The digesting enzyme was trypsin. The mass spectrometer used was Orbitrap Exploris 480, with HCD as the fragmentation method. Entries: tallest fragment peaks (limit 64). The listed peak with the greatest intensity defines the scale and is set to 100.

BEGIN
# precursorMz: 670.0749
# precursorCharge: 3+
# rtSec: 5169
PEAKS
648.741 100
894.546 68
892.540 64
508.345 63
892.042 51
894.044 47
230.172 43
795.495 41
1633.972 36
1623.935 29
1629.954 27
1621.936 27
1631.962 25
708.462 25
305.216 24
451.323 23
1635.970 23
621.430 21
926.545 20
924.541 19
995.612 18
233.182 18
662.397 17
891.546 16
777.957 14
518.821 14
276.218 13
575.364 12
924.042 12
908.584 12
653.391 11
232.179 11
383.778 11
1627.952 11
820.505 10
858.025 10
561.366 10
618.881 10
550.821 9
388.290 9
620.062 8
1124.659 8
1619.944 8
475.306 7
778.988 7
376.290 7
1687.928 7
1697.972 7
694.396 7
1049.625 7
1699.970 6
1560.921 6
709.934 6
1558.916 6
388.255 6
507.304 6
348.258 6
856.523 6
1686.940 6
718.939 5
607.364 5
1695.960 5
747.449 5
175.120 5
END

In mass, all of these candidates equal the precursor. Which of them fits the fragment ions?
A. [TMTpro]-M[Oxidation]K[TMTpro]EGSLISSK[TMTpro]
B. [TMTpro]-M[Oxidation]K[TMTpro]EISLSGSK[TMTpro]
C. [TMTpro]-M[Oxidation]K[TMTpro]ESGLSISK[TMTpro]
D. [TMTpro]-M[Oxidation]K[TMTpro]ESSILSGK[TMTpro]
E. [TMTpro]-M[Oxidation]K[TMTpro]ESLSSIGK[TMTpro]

[TMTpro]-M[Oxidation]K[TMTpro]ESLSSIGK[TMTpro], labeled E.

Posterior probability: 99%
Ion assignments:
| m/z | ion |
|---|---|
| 451.323 | y1 |
| 508.345 | y2 |
| 621.430 | y3 |
| 708.462 | y4 |
| 795.495 | y5 |
| 908.584 | y6 |
| 995.612 | y7 |
| 1124.659 | y8 |
| 778.988 | y9^2 |
| 507.304 | b3^2 |
| 550.821 | b4^2 |
| 607.364 | b5^2 |
| 694.396 | b7^2 |
| 891.546 | y6-17 |
| 648.741 | p-64^3 |
| 305.216 | tag ion |